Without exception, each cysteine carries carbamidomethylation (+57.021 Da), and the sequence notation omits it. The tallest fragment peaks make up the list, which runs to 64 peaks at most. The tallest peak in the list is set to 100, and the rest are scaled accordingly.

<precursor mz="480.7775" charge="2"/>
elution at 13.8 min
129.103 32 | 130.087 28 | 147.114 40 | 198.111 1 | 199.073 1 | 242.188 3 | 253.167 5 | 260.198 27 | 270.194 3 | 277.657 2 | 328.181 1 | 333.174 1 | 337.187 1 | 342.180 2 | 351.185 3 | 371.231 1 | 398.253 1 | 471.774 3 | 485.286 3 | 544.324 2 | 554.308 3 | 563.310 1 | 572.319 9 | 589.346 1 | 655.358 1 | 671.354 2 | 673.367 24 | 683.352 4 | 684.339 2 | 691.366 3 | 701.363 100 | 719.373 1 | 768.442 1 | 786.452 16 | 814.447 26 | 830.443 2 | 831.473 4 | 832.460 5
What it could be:
1) IRQSSELK, 99%
Mods: none | Calculated monoisotopic mass: 959.5400 Da | Matched intensity: 94% | Cleavages seen: 6 of 7 | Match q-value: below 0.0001 | Order not shown by the fragments: I1-R2
Annotation: 129.103: y_1-H2O+, 130.087: y_1-NH3+, 147.114: y_1+, 242.188: y_2-H2O+, 253.167: b_2-NH3+, 260.198: y_2+, 270.194: b_2+, 277.657: b_5-H2O++, 342.180: b_6-H2O++, 351.185: b_6++, 371.231: y_3-H2O+, 398.253: b_3+, 471.774: parent-H2O++, 485.286: b_4+, 544.324: a_5+, 554.308: b_5-H2O+, 563.310: y_5+, 572.319: b_5+, 673.367: a_6+, 683.352: b_6-H2O+, 684.339: b_6-NH3+, 691.366: y_6+, 701.363: b_6+, 786.452: a_7+, 814.447: b_7+, 830.443: y_7-NH3+

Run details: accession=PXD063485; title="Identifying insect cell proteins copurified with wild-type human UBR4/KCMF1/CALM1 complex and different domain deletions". Organism of origin: Trichoplusia ni. Experimental condition: strain: High Five cells; material: purified recombinant human UBR4/KCMF1/CALM1 complex with copurified insect proteins; extract: HisTrap affinity and size-exclusion purification. Cleavage enzyme: trypsin. The mass spectrometer used was Orbitrap Exploris 480, with HCD as the fragmentation method.